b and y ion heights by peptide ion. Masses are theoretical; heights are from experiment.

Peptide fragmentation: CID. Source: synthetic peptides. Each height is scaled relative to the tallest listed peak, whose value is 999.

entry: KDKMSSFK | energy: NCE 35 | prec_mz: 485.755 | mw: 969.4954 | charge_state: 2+
  147.113:17 <y1>
  244.129:268 <b2>
  252.136:2 <b4 2+>
  294.181:3 <y2>
  300.147:4 <y5 2+>
  339.168:11 <b6 2+>
  364.194:139 <y6 2+>
  372.224:15 <b3>
  381.213:6 <y3>
  412.702:12 <b7 2+>
  468.245:121 <y4>
  590.297:3 <b5>
  599.286:9 <y5>
  677.329:2 <b6>
  727.381:999 <y6>
  824.397:58 <b7>
  842.408:47 <y7>

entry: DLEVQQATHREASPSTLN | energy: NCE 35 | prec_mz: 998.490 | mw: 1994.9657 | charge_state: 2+
  347.193:10 <y3>
  358.161:58 <b3>
  434.225:4 <y4>
  457.229:28 <b4>
  511.749:27 <b9 2+>
  531.277:261 <y5>
  556.278:10 <y10 2+>
  585.288:14 <b5>
  589.799:15 <b10 2+>
  618.309:156 <y6>
  642.321:14 <y12 2+>
  654.321:63 <b11 2+>
  689.839:63 <b12 2+>
  706.350:14 <y13 2+>
  713.346:64 <b6>
  733.355:146 <b13 2+>
  770.379:53 <y14 2+>
  781.882:54 <b14 2+>
  784.384:85 <b7>
  818.389:48 <y8>
  819.913:118 <y15 2+>
  825.398:134 <b15 2+>
  875.921:366 <b16 2+>
  884.435:133 <y16 2+>
  885.431:76 <b8>
  932.463:999 <b17 2+>
  940.977:662 <y17 2+>
  974.490:230 <y9>
  1022.490:65 <b9>
  1111.549:215 <y10>
  1178.591:146 <b10>
  1212.597:141 <y11>
  1283.634:126 <y12>
  1307.634:148 <b11>
  1378.671:451 <b12>
  1411.692:99 <y13>
  1465.703:566 <b13>
  1539.751:60 <y14>
  1562.756:13 <b14>
  1638.819:6 <y15>
  1649.788:9 <b15>
  1750.835:3 <b16>
  1767.862:2 <y16>
  1863.920:3 <b17>

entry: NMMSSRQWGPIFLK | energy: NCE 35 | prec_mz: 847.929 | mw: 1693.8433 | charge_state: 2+
  246.091:35 <b2>
  260.197:89 <y2>
  377.131:105 <b3>
  407.265:467 <y3>
  464.163:22 <b4>
  511.221:9 <b8 2+>
  520.349:27 <y4>
  539.732:75 <b9 2+>
  551.195:49 <b5>
  572.835:39 <y9 2+>
  588.258:276 <b10 2+>
  616.351:53 <y10 2+>
  617.402:352 <y5>
  644.800:307 <b11 2+>
  659.867:86 <y11 2+>
  674.424:541 <y6>
  707.296:259 <b6>
  718.334:388 <b12 2+>
  725.387:402 <y12 2+>
  774.876:256 <b13 2+>
  790.907:238 <y13 2+>
  835.355:308 <b7>
  860.503:163 <y7>
  988.561:63 <y8>
  1021.434:944 <b8>
  1078.456:795 <b9>
  1144.663:77 <y9>
  1175.508:56 <b10>
  1231.695:130 <y10>
  1288.593:999 <b11>
  1318.727:254 <y11>
  1435.661:673 <b12>
  1449.767:137 <y12>
  1548.745:494 <b13>

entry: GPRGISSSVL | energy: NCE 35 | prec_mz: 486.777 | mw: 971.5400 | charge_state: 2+
  155.081:2 <b2>
  231.170:73 <y2>
  241.148:4 <b5 2+>
  284.664:3 <b6 2+>
  311.183:39 <b3>
  318.202:14 <y3>
  328.180:9 <b7 2+>
  371.696:104 <b8 2+>
  405.234:17 <y4>
  409.740:1 <y8 2+>
  421.230:999 <b9 2+>
  458.267:8 <y9 2+>
  481.288:2 <b5>
  492.266:17 <y5>
  568.320:60 <b6>
  605.350:4 <y6>
  655.352:60 <b7>
  662.372:8 <y7>
  742.384:232 <b8>
  818.473:2 <y8>
  841.453:207 <b9>
  915.526:1 <y9>

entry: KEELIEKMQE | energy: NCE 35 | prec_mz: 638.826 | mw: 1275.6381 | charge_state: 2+
  258.145:516 <b2>
  276.119:147 <y2>
  307.181:7 <b5 2+>
  387.187:143 <b3>
  389.194:84 <y6 2+>
  407.159:213 <y3>
  435.750:31 <b7 2+>
  500.271:426 <b4>
  501.270:166 <b8 2+>
  510.258:47 <y8 2+>
  535.254:651 <y4>
  565.300:568 <b9 2+>
  574.779:136 <y9 2+>
  613.356:863 <b5>
  664.297:999 <y5>
  742.398:648 <b6>
  777.381:769 <y6>
  870.493:543 <b7>
  890.465:483 <y7>
  1001.534:741 <b8>
  1019.508:655 <y8>
  1129.592:82 <b9>
  1148.550:772 <y9>

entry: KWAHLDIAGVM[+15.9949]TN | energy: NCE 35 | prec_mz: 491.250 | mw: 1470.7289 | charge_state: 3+
  158.094:1 <b2 2+>
  234.108:154 <y2>
  262.142:16 <b4 2+>
  315.182:3 <b2>
  318.684:53 <b5 2+>
  376.198:99 <b6 2+>
  381.144:34 <y3>
  386.219:4 <b3>
  432.740:118 <b7 2+>
  468.259:120 <b8 2+>
  496.769:66 <b9 2+>
  523.278:80 <b4>
  537.234:19 <y5>
  546.303:300 <b10 2+>
  579.285:2 <y11 2+>
  608.271:31 <y6>
  619.821:999 <b11 2+>
  636.362:8 <b5>
  670.345:630 <b12 2+>
  672.324:15 <y12 2+>
  721.355:3 <y7>
  751.389:13 <b6>
  836.382:1 <y8>
  864.473:8 <b7>
  935.510:4 <b8>
  992.531:10 <b9>
  1091.600:2 <b10>
  1238.635:1 <b11>

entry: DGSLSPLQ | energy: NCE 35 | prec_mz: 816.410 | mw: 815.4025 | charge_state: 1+
  260.088:37 <b3>
  260.160:37 <y2>
  357.213:999 <y3>
  373.172:6 <b4>
  444.245:241 <y4>
  460.204:29 <b5>
  557.257:48 <b6>
  557.329:48 <y5>
  644.361:17 <y6>
  670.341:149 <b7>
  701.383:11 <y7>